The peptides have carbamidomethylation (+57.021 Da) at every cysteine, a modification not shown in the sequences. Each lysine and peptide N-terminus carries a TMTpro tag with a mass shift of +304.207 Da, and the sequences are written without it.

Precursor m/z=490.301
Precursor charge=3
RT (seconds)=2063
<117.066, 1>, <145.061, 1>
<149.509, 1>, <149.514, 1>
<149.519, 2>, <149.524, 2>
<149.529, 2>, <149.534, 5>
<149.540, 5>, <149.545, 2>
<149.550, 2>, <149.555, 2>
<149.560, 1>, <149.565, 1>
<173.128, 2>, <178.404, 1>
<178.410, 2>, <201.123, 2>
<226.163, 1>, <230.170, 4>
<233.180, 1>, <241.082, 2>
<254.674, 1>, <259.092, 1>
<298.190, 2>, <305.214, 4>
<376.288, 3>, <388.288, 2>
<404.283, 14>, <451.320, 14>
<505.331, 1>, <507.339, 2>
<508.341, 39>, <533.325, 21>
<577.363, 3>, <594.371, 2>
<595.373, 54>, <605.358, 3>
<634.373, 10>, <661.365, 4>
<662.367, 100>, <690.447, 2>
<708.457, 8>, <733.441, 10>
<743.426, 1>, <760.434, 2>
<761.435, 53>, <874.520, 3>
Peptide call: VEEVLSGK
Chance of being right: 99%
Mods: only the fixed ones | Elemental formula: C53[13C]14H115N11[15N]4O20 | Theoretical neutral mass: 1467.8794 Da | Source protein: Fatty acyl-CoA reductase 1 (FAR1, Q8WVX9) | Residues: 56-63 | Protein's organism: Homo sapiens | Measured neutral mass: 1467.881 Da | Order not fixed by the main ion series: none
Assignments:
| m/z | ion |
|---|---|
| 117.066 | int. SG-CO |
| 145.061 | int. SG |
| 173.128 | int. LS-CO |
| 201.123 | int. LS |
| 226.163 | y1++ |
| 241.082 | int. EE-H2O |
| 254.674 | y2++ |
| 259.092 | int. EE |
| 298.190 | y3++ |
| 305.214 | intact tag |
| 376.288 | a1 |
| 404.283 | b1 |
| 451.320 | y1 |
| 505.331 | a2 |
| 508.341 | y2 |
| 533.325 | b2 |
| 577.363 | y3-H2O |
| 595.373 | y3 |
| 634.373 | a3 |
| 662.367 | b3 |
| 690.447 | y4-H2O |
| 708.457 | y4 |
| 733.441 | a4 |
| 743.426 | b4-H2O |
| 761.435 | b4 |
| 874.520 | b5 |

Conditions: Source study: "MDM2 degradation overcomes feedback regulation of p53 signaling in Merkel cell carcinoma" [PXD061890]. The sample derives from Homo sapiens. The digest was prepared with trypsin. Tandem mass spectra were obtained on Orbitrap Fusion Lumos by means of HCD fragmentation.